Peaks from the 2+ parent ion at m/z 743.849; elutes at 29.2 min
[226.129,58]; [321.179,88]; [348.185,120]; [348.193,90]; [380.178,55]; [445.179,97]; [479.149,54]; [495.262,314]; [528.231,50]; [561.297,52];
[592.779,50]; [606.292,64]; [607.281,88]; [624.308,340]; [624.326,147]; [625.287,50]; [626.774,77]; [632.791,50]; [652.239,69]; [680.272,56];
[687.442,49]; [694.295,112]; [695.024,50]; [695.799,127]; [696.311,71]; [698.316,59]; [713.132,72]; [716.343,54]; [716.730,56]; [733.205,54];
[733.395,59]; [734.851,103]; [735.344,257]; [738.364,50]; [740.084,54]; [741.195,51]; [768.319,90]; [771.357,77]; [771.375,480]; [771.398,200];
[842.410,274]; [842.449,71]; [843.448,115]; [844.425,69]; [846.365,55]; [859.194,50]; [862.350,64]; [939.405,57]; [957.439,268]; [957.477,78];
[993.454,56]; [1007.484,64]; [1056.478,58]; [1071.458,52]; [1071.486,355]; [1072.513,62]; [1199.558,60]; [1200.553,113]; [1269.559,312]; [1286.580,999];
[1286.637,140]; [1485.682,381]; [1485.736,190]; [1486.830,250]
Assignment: TVSQNDAFEFNSK
Confidence: confident
Other candidates: -
Chemical formula: C64H95N17O24 | Calculated mass: 1485.6736 Da | Cleavages seen: 9 of 12 | Neutral mass: 1485.683 Da
Fragment annotation:
y3 348.185
y4 495.262
y5 624.308
y6 771.375
y7 842.410
y8 957.439
y9 1071.486
y10 1199.558
y11 1286.580
y5-H2O 606.292
y5-NH3 607.281
y11-NH3 1269.559
b7-H2O 698.316
b8-NH3 846.365
precursor-H2O++ 734.851
precursor-NH3++ 735.344

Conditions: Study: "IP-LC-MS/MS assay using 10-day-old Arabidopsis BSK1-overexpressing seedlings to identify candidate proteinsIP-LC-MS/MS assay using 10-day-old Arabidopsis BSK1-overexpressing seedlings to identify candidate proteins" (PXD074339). The sample material stems from Arabidopsis thaliana. Experimental condition: material: seedlings; time: 10 days; extract: anti-GFP immunoprecipitation. The proteins underwent trypsin digestion. The mass spectrometer used was timsTOF Pro, with CID as the fragmentation method.